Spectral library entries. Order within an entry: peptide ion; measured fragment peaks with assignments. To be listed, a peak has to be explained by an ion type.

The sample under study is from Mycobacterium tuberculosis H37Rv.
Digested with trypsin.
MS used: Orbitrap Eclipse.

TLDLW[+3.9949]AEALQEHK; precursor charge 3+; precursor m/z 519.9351
m/z=110.07, I=2 [imm(H)]
m/z=129.10, I=2 [y1-H2O]
m/z=147.11, I=3 [y1]
m/z=187.14, I=100 [a2]
m/z=201.12, I=37 [internal LD-CO]
m/z=215.14, I=12 [b2]
m/z=229.12, I=16 [internal LD]
m/z=262.12, I=3 [internal W[+3.9949]A]
m/z=266.16, I=5 [y2-H2O]
m/z=284.17, I=11 [y2]
m/z=304.17, I=3 [internal LW[+3.9949]]
m/z=330.17, I=12 [b3]
m/z=395.20, I=3 [y3-H2O]
m/z=413.21, I=6 [y3]
m/z=419.19, I=10 [internal DLW[+3.9949]]
m/z=490.23, I=4 [internal DLW[+3.9949]A]
m/z=523.26, I=3 [y4-H2O]
m/z=524.25, I=4 [y4-NH3]
m/z=541.27, I=11 [y4]
m/z=549.77, I=8 [y9-NH3(2+)]
m/z=558.28, I=5 [y9(2+)]
m/z=614.82, I=3 [y10(2+)]
m/z=615.32, I=3 [y10(2+) M+1]
m/z=654.36, I=14 [y5]
m/z=663.33, I=3 [y11-H2O(2+)]
m/z=672.33, I=10 [y11(2+)]
m/z=725.40, I=25 [y6]
m/z=836.43, I=6 [y7-H2O]
m/z=854.44, I=28 [y7]
m/z=907.46, I=3 [y8-H2O]
m/z=925.47, I=44 [y8]
m/z=1097.53, I=3 [y9-H2O]
m/z=1098.52, I=3 [y9-NH3]
m/z=1115.55, I=10 [y9]
Match confidence: very likely

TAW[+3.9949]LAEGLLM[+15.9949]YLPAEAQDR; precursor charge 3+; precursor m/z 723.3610
m/z=136.08, I=17 [imm(Y)]
m/z=145.10, I=4 [a2]
m/z=173.09, I=4 [b2]
m/z=175.12, I=12 [y1]
m/z=290.14, I=3 [y2]
m/z=300.16, I=5 [internal EGL]
m/z=363.17, I=4 [b3]
m/z=371.19, I=10 [internal LAEG]
m/z=393.69, I=12 [y7(2+)]
m/z=413.24, I=3 [internal EGLL]
m/z=489.24, I=8 [y4]
m/z=618.28, I=6 [y5]
m/z=689.32, I=6 [y6]
m/z=786.37, I=100 [y7]
m/z=899.46, I=8 [y8]
m/z=959.52, I=5 [b9]
m/z=960.52, I=6 [b9 M+1]
m/z=1062.52, I=7 [y9]
m/z=1106.57, I=7 [b10]
Match confidence: very likely